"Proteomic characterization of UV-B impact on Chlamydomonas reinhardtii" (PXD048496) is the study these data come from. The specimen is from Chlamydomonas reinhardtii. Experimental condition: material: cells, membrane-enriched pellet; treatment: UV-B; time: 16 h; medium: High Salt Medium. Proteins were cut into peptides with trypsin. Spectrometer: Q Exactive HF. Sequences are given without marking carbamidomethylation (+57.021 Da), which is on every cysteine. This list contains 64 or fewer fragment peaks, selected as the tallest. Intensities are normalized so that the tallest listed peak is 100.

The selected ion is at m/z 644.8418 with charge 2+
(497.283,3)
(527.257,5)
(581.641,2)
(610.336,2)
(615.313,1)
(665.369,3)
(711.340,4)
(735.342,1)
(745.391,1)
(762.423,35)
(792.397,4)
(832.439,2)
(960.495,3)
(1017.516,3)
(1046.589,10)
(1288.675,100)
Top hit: (ac)-AEQRPPAPAGPR (99%)
Intensity explained: 93%
Backbone bonds with an ion: 6 of 11
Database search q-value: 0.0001
Protein's organism: Chlamydomonas reinhardtii
Peaks accounted for:
* 497.283 = y5
* 527.257 = b4
* 665.369 = y7
* 745.391 = y8-NH3
* 762.423 = y8
* 792.397 = b7
* 960.495 = b9
* 1017.516 = b10
* 1046.589 = y10
* 1288.675 = parent